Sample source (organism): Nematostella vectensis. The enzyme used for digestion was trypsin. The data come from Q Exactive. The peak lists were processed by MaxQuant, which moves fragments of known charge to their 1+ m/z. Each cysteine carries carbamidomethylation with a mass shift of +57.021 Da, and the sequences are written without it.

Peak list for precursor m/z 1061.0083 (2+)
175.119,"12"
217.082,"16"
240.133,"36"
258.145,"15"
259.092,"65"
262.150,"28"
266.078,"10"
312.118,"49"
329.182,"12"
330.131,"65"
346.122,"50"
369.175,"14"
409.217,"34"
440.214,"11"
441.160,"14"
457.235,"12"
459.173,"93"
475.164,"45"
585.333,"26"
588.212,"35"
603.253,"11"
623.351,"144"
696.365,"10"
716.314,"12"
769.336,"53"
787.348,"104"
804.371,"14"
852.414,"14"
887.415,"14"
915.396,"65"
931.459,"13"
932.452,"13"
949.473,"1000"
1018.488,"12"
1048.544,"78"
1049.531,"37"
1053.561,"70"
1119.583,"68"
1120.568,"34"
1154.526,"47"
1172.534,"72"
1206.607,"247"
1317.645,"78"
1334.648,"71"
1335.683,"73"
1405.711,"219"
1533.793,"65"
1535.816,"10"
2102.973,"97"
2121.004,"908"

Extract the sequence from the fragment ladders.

The neutral mass of the precursor (m/z 1061.0083, 2+) is 2120.002 Da.

y-ion series, C-terminus onward, starting at 19.018 (water plus a proton):
y1 175.119: +156.101 = R
y2 262.150: +87.031 = S
y3 409.217: +147.067 = F
y5 623.351: +214.134 = a gap, perhaps L/I + T
y? 852.414: +229.063 = a gap, perhaps D + N
y? 949.473: +97.059 = P
y? 1048.544: +99.071 = V
y? 1119.583: +71.039 = A
y? 1206.607: +87.024 = S
y? 1334.648: +128.041 = Q
y? 1533.793: +199.145 = a gap, perhaps A + K
What is left from the last y ion to MH+: 587.22 = an unread stretch

In the b series, reading runs from the N-terminus and begins at a proton (1.007):
b? 330.131: +329.124 = an unread stretch
b? 459.173: +129.042 = E
b? 588.212: +129.039 = E
b? 716.314: +128.102 = K
b? 787.348: +71.034 = A
b? 915.396: +128.048 = Q
b? 1172.534: +257.138 = a gap, perhaps E + K, or R + T

Putting the steps together: {329.124}EEKAQSAVP{229.063}{214.134}FSR. This is not a full sequence.

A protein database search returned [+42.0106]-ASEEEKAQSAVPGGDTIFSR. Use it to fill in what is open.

The gap of 329.124 is [+42.0106]-ASE, calculated 329.122.
The gap of 229.063 is GGD, calculated 229.070.
The gap of 214.134 is TI, calculated 214.132.
Its calculated mass is 2120.002 Da, and the precursor gives 2120.002.

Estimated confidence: almost certain, 99%
Fragment annotation: y1 (175.119), y2 (262.150), y3 (409.217), y5 (623.351), y8 (852.414), y9 (949.473), y10 (1048.544), y11 (1119.583), y12 (1206.607), y13 (1334.648), y14 (1405.711), y15 (1533.793), b3 (330.131), b4 (459.173), b5 (588.212), b6 (716.314), b7 (787.348), b8 (915.396), b11 (1172.534), y9-H2O (931.459), y9-NH3 (932.452), y13-NH3 (1317.645), b3-H2O (312.118), b4-H2O (441.160), b7-H2O (769.336), b11-H2O (1154.526), a8 (887.415), p (2121.004), internal-SE (217.082), internal-EK-H2O (240.133), internal-EK (258.145), internal-EE (259.092), internal-EKA (329.182), internal-SEE (346.122), internal-SEEE (475.164)